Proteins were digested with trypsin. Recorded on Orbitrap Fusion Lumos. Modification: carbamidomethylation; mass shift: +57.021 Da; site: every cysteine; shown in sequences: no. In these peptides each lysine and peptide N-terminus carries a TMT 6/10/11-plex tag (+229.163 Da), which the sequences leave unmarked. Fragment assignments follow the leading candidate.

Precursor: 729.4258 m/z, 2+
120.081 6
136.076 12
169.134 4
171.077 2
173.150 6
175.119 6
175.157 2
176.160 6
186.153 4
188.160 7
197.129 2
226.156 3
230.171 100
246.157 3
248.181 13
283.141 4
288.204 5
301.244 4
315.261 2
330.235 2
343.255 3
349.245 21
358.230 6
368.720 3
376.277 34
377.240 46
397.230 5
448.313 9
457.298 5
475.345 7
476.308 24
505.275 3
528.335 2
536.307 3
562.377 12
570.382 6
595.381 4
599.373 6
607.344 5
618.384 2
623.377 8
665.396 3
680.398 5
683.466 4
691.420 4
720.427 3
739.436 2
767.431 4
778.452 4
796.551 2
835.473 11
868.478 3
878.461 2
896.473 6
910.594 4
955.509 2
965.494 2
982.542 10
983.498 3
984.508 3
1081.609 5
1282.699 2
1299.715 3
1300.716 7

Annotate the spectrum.
120.081 imm(F) | 230.171 intact tag | 349.245 a(1) | 376.277 y(1) | 377.240 b(1) | 448.313 a(2) | 475.345 y(2) | 476.308 b(2) | 562.377 y(3) | 595.381 a(3) | 623.377 b(3) | 680.398 b(4) | 691.420 y(4) | 720.427 parent-18^2 | 739.436 a(5) | 767.431 b(5) | 778.452 y(5) | 835.473 y(6) | 868.478 a(6) | 878.461 b(6)-18 | 896.473 b(6) | 955.509 a(7) | 965.494 b(7)-18 | 982.542 y(7) | 983.498 b(7) | 984.508 b(7)+i | 1081.609 y(8)

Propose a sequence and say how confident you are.
FVFGSESVK - 99%

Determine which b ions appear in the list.
b1, b2, b3, b4, b5, b6 and b7.

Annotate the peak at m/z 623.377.
The peak at m/z 623.377 is assigned to b(3), which represents the first 3 residues (FVF), charge 1+.